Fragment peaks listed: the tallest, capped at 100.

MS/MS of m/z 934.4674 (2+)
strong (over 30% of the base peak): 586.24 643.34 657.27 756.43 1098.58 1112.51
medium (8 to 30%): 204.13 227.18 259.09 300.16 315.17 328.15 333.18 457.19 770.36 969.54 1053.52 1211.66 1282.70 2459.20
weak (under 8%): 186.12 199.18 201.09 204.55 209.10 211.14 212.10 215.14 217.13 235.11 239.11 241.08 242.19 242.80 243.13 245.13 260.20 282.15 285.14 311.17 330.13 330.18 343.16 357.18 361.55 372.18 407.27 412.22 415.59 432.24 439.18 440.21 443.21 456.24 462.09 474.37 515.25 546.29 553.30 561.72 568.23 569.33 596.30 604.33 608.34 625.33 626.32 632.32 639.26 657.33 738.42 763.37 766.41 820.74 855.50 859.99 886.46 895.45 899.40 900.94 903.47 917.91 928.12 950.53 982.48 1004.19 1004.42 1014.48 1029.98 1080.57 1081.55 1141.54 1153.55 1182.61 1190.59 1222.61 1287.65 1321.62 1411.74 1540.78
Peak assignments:
204.13  y2
333.18  y3
432.24  y4
546.29  y5
643.34  y6
756.43  y7
855.50  y8
969.54  y9
1098.58  y10
1211.66  y11
1282.70  y12
1411.74  y13
1540.78  y14
328.15  b3
457.19  b4
586.24  b5
657.27  b6
770.36  b7
899.40  b8
1112.51  b10
186.12  y2-H2O
315.17  y3-H2O
625.33  y6-H2O
626.32  y6-NH3
738.42  y7-H2O
1080.57  y10-H2O
1081.55  y10-NH3
439.18  b4-H2O
568.23  b5-H2O
639.26  b6-H2O
300.16  a3
201.09  internal-EA
211.14  internal-LP
212.10  internal-PN
215.14  internal-EI-CO
241.08  internal-EE-H2O
243.13  internal-EI
259.09  internal-EE
311.17  internal-PNV
330.13  internal-EEA
343.16  internal-ENV
357.18  internal-IEN
372.18  internal-EIE
440.21  internal-PNVE
443.21  internal-IEEA
456.24  internal-IENV
Best hit: [Formyl]-GEIEEAIENVLPNVEGK
Chance of being right: 90%
Mods: formylation on the N-terminus
Calculated monoisotopic mass: 1866.9211 Da
Backbone bonds with an ion: 13 of 16
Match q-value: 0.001
Source protein: Coatomer subunit beta' (SEC27, P41811)
Protein's organism: Saccharomyces cerevisiae
Order not shown by the fragments: G1-I3, G16-K17

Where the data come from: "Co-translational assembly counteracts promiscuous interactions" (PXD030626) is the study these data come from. Sample species: Saccharomyces cerevisiae. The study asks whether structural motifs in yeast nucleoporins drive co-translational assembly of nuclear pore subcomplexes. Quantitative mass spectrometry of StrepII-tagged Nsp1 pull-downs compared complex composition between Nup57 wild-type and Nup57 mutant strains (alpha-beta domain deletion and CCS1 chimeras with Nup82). Conditions of this sample: material: affinity pull-down eluate. Protease for the digest: trypsin. The spectra were recorded on Orbitrap Fusion Lumos. The peak lists were processed by MaxQuant, which moves fragments of known charge to their 1+ m/z.